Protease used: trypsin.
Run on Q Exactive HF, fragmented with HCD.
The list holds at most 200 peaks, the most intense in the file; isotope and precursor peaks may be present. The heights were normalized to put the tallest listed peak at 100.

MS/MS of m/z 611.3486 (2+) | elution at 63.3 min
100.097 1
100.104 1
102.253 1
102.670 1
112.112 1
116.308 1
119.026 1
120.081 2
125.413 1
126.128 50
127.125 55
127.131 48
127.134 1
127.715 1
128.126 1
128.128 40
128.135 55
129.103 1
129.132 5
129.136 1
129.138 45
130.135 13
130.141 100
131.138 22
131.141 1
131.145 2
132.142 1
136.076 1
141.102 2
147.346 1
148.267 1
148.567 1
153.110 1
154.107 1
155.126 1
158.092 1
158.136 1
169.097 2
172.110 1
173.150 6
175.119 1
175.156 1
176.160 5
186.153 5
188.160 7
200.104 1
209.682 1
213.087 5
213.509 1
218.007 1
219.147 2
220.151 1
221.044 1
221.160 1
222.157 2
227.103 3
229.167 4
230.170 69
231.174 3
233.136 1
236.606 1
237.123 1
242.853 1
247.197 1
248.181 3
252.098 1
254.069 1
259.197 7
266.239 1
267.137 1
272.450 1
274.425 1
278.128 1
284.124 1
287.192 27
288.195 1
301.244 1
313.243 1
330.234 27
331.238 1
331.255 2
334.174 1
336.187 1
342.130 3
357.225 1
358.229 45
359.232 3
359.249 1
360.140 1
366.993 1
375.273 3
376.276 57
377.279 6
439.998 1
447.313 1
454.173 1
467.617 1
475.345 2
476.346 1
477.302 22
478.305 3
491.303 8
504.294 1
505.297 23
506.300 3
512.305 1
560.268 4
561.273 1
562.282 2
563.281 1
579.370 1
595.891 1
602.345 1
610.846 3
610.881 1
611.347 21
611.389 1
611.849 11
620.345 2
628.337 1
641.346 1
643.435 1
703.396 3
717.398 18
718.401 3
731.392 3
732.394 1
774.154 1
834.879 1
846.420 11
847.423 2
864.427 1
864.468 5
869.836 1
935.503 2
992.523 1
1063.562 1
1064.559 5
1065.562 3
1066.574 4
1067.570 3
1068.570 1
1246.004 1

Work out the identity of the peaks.
120.081 = Imm-F, 126.128 = reporter ion, 127.125 = reporter ion, 127.131 = reporter ion, 127.134 = reporter ion, 128.126 = reporter ion, 128.128 = reporter ion, 128.135 = reporter ion, 129.132 = reporter ion, 129.136 = reporter ion, 129.138 = reporter ion, 130.135 = reporter ion, 130.141 = reporter ion, 131.138 = reporter ion, 131.141 = reporter ion, 131.145 = reporter ion, 132.142 = reporter ion 13C, 227.103 = int(PE), 230.170 = cleaved tag, 231.174 = cleaved tag 13C, 259.197 = a1, 287.192 = b1, 288.195 = b1 13C, 330.234 = a2, 331.238 = a2 13C, 342.130 = int(PED), 358.229 = b2, 359.232 = b2 13C, 359.249 = y1-NH3, 376.276 = y1, 377.279 = y1 13C, 477.302 = a3, 478.305 = a3 13C, 491.303 = y2, 505.297 = b3, 506.300 = b3 13C, 602.345 = b4, 611.347 = precursor(2+), 611.849 = precursor(2+) 13C, 620.345 = y3, 703.396 = a5, 717.398 = y4, 718.401 = y4 13C, 731.392 = b5, 732.394 = b5 13C, 846.420 = b6, 847.423 = b6 13C, 864.468 = y5, 935.503 = y6

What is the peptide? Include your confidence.
[+229.1629]-GAFPEDK[+229.1629]
Estimated confidence: confident, 99%